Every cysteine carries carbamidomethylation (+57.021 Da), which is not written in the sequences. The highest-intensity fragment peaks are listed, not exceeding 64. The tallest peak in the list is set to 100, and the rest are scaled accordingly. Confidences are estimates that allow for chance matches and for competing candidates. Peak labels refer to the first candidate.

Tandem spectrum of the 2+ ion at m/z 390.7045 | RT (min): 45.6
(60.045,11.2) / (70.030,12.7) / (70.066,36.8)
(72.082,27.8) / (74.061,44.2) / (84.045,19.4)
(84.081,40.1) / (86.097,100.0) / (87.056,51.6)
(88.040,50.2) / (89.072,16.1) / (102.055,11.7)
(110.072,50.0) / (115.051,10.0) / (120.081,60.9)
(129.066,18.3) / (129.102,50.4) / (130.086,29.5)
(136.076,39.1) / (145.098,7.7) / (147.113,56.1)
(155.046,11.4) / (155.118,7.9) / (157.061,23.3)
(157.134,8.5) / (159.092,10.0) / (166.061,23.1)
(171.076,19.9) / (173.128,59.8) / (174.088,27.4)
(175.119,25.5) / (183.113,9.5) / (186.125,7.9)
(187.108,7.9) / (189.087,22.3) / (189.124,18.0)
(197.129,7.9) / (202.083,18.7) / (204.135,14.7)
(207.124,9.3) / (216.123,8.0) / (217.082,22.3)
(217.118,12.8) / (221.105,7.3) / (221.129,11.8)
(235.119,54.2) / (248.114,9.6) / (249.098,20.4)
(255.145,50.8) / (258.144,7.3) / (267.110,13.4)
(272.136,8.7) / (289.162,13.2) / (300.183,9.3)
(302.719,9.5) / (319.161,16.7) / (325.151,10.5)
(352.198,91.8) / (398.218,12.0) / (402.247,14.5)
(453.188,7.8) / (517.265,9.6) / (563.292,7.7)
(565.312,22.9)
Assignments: 255.145 is y2, 352.198 is y3, 202.083 is b2, 87.056 is a1, 174.088 is a2, 60.045 is Imm-S, 70.066 is Imm-P, 72.082 is Imm-V, 86.097 is Imm-L/I, 110.072 is Imm-H
Leading candidate: NSNLPHV (moderate)

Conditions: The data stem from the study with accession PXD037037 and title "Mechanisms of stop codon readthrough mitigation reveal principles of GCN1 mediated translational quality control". The study's record names Caenorhabditis elegans and Homo sapiens. Protein digestion was performed with trypsin. The fragmentation method was HCD, and the measurements were made on Q Exactive HF.